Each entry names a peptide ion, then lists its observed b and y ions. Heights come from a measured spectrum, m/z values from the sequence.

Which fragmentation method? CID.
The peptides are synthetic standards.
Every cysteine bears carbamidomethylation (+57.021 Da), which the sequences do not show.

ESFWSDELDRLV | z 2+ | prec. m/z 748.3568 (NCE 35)
231.170: 34 = y2
364.150: 29 = b3
387.271: 125 = y3
430.230: 2 = y7++
502.298: 233 = y4
550.230: 62 = b4
566.785: 66 = y9++
615.382: 268 = y5
633.275: 906 = b10++
637.262: 44 = b5
640.320: 173 = y10++
683.836: 33 = y11++
689.817: 1000 = b11++
744.425: 3 = y6
752.289: 5 = b6
859.452: 178 = y7
881.331: 35 = b7
946.484: 503 = y8
994.415: 83 = b8
1109.442: 61 = b9
1132.563: 219 = y9
1265.543: 252 = b10
1279.632: 25 = y10
1366.664: 1 = y11
1378.627: 24 = b11

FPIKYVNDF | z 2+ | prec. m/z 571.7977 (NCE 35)
166.086: 30 = y1
245.128: 112 = b2
281.113: 111 = y2
325.189: 4 = b5++
358.213: 75 = b3
374.723: 7 = b6++
393.195: 9 = y6++
395.156: 78 = y3
431.745: 28 = b7++
449.737: 25 = y7++
486.307: 70 = b4
489.258: 599 = b8++
494.225: 32 = y4
498.263: 1000 = y8++
649.371: 32 = b5
657.288: 63 = y5
748.439: 234 = b6
785.383: 214 = y6
862.482: 238 = b7
898.467: 324 = y7
977.509: 150 = b8
995.520: 93 = y8

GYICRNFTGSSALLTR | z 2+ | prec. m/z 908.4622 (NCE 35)
276.167: 103 = y2
334.176: 56 = b3
389.251: 111 = y3
402.732: 27 = y8++
453.256: 22 = y9++
494.207: 91 = b4
502.335: 71 = y4
506.737: 25 = b8++
526.790: 10 = y10++
535.248: 42 = b9++
573.372: 146 = y5
578.764: 53 = b10++
622.280: 136 = b11++
650.308: 367 = b5
657.798: 105 = b12++
660.404: 208 = y6
661.862: 163 = y12++
714.340: 140 = b13++
741.878: 100 = y13++
747.436: 395 = y7
764.351: 232 = b6
770.882: 56 = b14++
798.420: 208 = y14++
804.457: 553 = y8
821.406: 100 = b15++
905.505: 14 = y9
911.419: 21 = b7
1012.467: 170 = b8
1052.573: 599 = y10
1069.488: 88 = b9
1156.520: 143 = b10
1166.616: 1000 = y11
1243.552: 113 = b11
1314.590: 237 = b12
1322.718: 17 = y12
1427.674: 444 = b13
1482.748: 5 = y13
1540.758: 204 = b14
1641.805: 344 = b15

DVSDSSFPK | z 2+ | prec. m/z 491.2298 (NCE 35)
147.113: 4 = y1
215.103: 272 = b2
244.166: 71 = y2
283.153: 1 = y5++
302.135: 34 = b3
340.666: 1 = y6++
384.182: 21 = y7++
391.234: 26 = y3
417.162: 20 = b4
433.716: 13 = y8++
478.266: 26 = y4
504.194: 12 = b5
565.298: 45 = y5
591.226: 14 = b6
680.325: 77 = y6
738.294: 47 = b7
767.357: 1000 = y7
835.347: 7 = b8
866.425: 1 = y8